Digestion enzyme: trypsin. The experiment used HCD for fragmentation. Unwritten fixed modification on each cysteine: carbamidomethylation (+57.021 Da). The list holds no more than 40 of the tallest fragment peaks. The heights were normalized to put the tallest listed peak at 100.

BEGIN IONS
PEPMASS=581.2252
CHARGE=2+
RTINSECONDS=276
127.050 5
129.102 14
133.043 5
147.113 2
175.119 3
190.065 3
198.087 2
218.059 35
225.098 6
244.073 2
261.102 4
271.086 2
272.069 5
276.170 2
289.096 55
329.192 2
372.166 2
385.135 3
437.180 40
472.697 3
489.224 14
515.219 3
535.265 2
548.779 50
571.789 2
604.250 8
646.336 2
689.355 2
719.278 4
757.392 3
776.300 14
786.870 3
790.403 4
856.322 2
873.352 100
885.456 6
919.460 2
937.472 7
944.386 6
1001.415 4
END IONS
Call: CGAPGDDCGPR
Posterior probability: 99%
Could also be: none
Modified residues: only the fixed ones
Elemental formula: C43H68N16O18S2
Calculated mass: 1160.4339 Da
Precursor mass error: +1.7 ppm
Bonds covered: 9 of 10
Measured neutral mass: 1160.436 Da
Order not fixed by the main ion series: G9-P10
Marked peaks: a1 133.043, y1 175.119, a2 190.065, b2 218.059, a3 261.102, b3-18 271.086, b3 289.096, y3 329.192, PGDD internal 385.135, y8^2 437.180, y9^2 472.697, y4 489.224, y5 604.250, y6 719.278, y7 776.300, y8-17 856.322, y8 873.352, y9 944.386, y10 1001.415